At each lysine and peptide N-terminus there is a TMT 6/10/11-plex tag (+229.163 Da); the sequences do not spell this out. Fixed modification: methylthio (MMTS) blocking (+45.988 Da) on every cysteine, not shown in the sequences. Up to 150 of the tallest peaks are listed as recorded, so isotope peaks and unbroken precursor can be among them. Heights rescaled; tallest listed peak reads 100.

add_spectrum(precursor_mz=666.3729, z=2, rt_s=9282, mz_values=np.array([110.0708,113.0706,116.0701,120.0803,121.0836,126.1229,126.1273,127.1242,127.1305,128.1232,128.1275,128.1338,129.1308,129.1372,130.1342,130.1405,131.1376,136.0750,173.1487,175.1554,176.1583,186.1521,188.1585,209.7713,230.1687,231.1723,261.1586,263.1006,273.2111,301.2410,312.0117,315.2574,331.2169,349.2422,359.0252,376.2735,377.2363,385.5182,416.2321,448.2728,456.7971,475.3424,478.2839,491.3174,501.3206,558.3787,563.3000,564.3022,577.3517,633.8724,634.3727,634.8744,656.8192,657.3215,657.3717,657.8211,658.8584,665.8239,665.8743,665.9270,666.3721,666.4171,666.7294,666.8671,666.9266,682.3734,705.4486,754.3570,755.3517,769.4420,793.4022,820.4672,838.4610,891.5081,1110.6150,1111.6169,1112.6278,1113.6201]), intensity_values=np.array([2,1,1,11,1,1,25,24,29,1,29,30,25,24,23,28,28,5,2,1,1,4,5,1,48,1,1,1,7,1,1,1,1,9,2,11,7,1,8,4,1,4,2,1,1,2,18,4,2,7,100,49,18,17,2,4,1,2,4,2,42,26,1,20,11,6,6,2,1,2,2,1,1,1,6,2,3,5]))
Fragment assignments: 376.2735 (y1), 475.3424 (y2), 769.4420 (y4), 377.2363 (b1), 448.2728 (b2), 563.3000 (b3), 558.3787 (y3-CH4SO), 705.4486 (y4-CH4SO), 820.4672 (y5-CH4SO), 891.5081 (y6-CH4SO), 793.4022 (b5-CH4SO), 349.2422 (a1), 634.3727 (precursor-CH4SO^2), 657.3717 (precursor-H2O^2), 666.3721 (precursor^2), 120.0803 (imm(F)), 230.1687 (whole tag), 126.1229 (reporter ion), 126.1273 (reporter ion), 127.1242 (reporter ion), 127.1305 (reporter ion), 128.1232 (reporter ion), 128.1275 (reporter ion), 128.1338 (reporter ion), 129.1308 (reporter ion), 129.1372 (reporter ion), 130.1342 (reporter ion), 130.1405 (reporter ion), 131.1376 (reporter ion), 121.0836 (imm(F) M+1), 231.1723 (whole tag M+1), 564.3022 (b3 M+1), 634.8744 (precursor-CH4SO^2 M+1)
Potential peptides:
#1 FADFM(ox)VK, probability 0.99
Calculated monoisotopic mass: 1330.7361 Da
Precursor mass error: -3.6 ppm
Cleavages seen: 5 of 6
Precursor neutral mass: 1330.731 Da

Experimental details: The study's record names Mus musculus and Rattus norvegicus. Proteins were cut into peptides with trypsin. Instrument: Q Exactive HF.